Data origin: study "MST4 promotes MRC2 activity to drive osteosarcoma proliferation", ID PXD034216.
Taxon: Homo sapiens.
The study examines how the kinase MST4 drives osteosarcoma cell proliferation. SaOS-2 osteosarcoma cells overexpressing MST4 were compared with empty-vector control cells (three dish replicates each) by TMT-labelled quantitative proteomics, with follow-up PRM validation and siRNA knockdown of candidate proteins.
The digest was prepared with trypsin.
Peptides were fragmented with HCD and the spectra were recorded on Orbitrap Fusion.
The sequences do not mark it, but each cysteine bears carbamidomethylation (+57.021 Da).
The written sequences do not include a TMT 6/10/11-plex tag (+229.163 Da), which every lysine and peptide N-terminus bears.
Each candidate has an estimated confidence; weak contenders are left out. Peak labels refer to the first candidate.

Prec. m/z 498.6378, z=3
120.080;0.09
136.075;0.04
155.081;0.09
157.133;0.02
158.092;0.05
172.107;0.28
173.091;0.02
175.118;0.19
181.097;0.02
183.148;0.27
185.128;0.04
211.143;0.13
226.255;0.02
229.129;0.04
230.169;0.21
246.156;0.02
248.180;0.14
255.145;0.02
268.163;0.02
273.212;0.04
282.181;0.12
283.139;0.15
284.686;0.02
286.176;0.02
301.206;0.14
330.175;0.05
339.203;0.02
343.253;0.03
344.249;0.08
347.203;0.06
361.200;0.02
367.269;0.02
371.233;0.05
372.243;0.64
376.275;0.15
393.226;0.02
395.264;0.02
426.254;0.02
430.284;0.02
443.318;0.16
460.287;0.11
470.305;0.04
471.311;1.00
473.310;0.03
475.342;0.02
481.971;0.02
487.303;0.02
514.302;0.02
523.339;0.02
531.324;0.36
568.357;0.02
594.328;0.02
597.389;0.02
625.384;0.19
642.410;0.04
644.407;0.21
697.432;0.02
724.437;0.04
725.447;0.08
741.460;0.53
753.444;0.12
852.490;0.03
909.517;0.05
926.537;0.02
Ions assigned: 175.12 [y1 +R], 246.16 [y2 +A], 347.20 [y3 +T], 460.29 [y4 +L], 531.32 [y5 +A], 644.41 [y6 +L], 741.46 [y7 +P], 371.23 [y7++], 926.54 [y9 +GQ], 301.21 [b1 +A], 372.24 [b2 +A], 471.31 [b3 +V], 625.38 [b5 +PG], 753.44 [b6 +Q], 158.09 [y1-NH3], 229.13 [y2-NH3], 330.18 [y3-NH3], 514.30 [y5-NH3], 724.44 [y7-NH3], 852.49 [y8-NH3], 426.25 [y8-H2O++], 909.52 [y9-NH3], 273.21 [a1], 344.25 [a2], 443.32 [a3], 597.39 [a5], 725.45 [a6], 155.08 [internal-PG], 157.13 [internal-LA-CO], 173.09 [internal-TA], 183.15 [internal-PL-CO], 185.13 [internal-LA], 211.14 [internal-PL], 268.16 [internal-AVP], 282.18 [internal-PLA], 283.14 [internal-PGQ], 286.18 [internal-ALT], 339.20 [internal-QPL], 395.26 [internal-PLAL], 230.17 [tag ion]
Likeliest peptide: AAVPGQPLALTAR [high]
PTMs: only the fixed ones
Theoretical neutral mass: 1492.8929 Da
Precursor error: -0.9 ppm
Explained intensity: 83%
Backbone bonds with an ion: 12 of 12
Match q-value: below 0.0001
Protein: DNA polymerase subunit gamma-1 (POLG, P54098)
Residues: 710-722
Measured neutral mass: 1492.892 Da